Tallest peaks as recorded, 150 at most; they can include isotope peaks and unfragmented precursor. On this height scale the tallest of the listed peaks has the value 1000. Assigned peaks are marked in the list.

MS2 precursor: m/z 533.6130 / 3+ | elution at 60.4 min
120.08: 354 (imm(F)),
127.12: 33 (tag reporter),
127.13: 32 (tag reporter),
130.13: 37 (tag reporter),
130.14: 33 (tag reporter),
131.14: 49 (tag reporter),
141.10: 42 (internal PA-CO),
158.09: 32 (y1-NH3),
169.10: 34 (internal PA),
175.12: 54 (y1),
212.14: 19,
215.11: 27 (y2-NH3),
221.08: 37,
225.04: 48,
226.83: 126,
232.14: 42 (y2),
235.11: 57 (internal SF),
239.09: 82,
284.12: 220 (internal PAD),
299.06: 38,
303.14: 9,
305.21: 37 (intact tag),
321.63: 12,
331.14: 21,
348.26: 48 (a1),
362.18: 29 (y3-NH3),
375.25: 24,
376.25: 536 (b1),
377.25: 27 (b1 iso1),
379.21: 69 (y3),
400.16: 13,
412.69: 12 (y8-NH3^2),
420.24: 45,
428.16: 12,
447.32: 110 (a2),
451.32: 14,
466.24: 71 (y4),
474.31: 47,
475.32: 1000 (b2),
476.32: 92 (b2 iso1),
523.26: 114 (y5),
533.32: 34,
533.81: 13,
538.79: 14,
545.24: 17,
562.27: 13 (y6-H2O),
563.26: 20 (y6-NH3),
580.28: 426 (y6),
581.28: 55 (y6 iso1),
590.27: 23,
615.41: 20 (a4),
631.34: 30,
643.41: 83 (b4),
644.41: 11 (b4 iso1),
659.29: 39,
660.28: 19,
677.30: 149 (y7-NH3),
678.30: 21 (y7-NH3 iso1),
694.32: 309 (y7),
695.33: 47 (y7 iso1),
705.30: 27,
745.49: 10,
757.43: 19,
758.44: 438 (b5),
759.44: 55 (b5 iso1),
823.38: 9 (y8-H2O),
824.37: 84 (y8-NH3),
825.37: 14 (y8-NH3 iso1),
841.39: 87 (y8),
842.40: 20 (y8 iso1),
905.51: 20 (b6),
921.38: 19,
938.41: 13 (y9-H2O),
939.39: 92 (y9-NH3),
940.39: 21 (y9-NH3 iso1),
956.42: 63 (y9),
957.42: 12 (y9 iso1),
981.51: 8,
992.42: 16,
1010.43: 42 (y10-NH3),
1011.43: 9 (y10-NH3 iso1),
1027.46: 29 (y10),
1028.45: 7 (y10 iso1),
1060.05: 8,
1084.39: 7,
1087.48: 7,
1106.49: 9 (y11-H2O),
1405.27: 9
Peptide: (tmtpro)-AVPADFNGGSFGR
Probability: 99%
Close rivals: none
Modifications: a TMTpro tag on the N-terminus | Calculated monoisotopic mass: 1597.8173 Da | Precursor mass error: -0.1 ppm | Explained intensity: 86% | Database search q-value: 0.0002 | Precursor neutral mass: 1597.817 Da | Order not shown by the fragments: none

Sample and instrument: Proteins were proteolysed with trypsin. MS used: Orbitrap Fusion Lumos.